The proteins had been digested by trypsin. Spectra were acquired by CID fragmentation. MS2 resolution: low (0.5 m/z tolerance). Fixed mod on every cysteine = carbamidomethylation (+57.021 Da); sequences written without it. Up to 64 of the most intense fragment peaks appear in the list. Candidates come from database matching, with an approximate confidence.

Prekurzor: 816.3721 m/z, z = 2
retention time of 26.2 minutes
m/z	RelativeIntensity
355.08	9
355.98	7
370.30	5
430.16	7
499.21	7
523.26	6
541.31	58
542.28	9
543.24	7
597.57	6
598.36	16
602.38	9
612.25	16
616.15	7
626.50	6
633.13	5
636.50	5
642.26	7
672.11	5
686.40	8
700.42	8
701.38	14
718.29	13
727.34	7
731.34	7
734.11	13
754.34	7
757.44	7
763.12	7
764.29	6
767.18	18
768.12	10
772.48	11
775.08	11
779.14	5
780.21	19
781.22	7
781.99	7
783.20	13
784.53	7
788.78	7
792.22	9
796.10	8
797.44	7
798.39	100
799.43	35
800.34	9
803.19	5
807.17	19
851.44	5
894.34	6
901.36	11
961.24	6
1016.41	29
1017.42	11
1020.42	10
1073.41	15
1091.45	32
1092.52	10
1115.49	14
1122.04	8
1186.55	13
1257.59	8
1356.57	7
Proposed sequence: ESSAAAVDSSDAPPAEK (99%)
Mods: none | Calculated mass: 1630.7322 Da | Cleavages seen: 9 of 16 | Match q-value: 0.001 | Termini: one end was not made by the enzyme | Order taken from the database: E1-A4, P13-A15, E16-K17
Peak assignments: 541.31 y5 | 612.25 y6 | 727.34 y7 | 901.36 y9 | 1016.41 y10 | 1115.49 y11 | 1186.55 y12 | 1257.59 y13 | 616.15 b7 | 731.34 b8 | 1020.42 b11 | 1091.45 b12 | 1356.57 b15 | 523.26 y5-H2O | 797.44 y8-NH3 | 499.21 b6-H2O | 598.36 b7-H2O | 1073.41 b12-H2O | 807.17 prec-H2O++ | 542.28 y5 iso1 | 1017.42 y10 iso1 | 1092.52 b12 iso1